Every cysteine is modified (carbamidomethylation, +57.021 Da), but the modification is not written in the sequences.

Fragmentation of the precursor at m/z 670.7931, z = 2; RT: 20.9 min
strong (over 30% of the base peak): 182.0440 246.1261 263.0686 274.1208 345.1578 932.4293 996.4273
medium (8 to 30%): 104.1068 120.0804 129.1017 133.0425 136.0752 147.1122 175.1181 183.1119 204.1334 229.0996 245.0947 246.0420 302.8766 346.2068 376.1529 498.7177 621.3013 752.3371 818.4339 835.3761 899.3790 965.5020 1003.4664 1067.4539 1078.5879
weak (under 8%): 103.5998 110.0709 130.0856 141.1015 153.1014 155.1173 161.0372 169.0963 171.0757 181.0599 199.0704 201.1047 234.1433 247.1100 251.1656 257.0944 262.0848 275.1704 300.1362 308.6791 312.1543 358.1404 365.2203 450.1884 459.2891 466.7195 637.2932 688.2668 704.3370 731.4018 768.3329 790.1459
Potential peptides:
1. CLAPMM[+15.9949]SEVMR [0.50]
2. CLAPM[+15.9949]MSEVMR [0.30]
3. CLAPMMSEVM[+15.9949]R [0.20]
Neutral mass: 1339.572 Da
Peaks accounted for (first sequence): a1 = 133.04 | y1 = 175.12 | a2 = 246.13 | b2 = 274.12 | APM internal = 300.14 | b3 = 345.16 | y6-NH3 2+ = 376.15 | y7 2+ = 450.19 | y8-CH4SO 2+ = 466.72 | y8 2+ = 498.72 | y5 = 621.30 | y6-CH4SO = 704.34 | y6 = 768.33 | y7-CH4SO = 835.38 | y7 = 899.38 | y8-CH4SO = 932.43 | y8 = 996.43 | y9-CH4SO = 1003.47 | y9 = 1067.45

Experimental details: Sample species: Mus musculus. Sample conditions: treatment: anti-DBT antibody pull-down. enzyme=trypsin. Fragmentation by HCD; spectra measured on Q Exactive.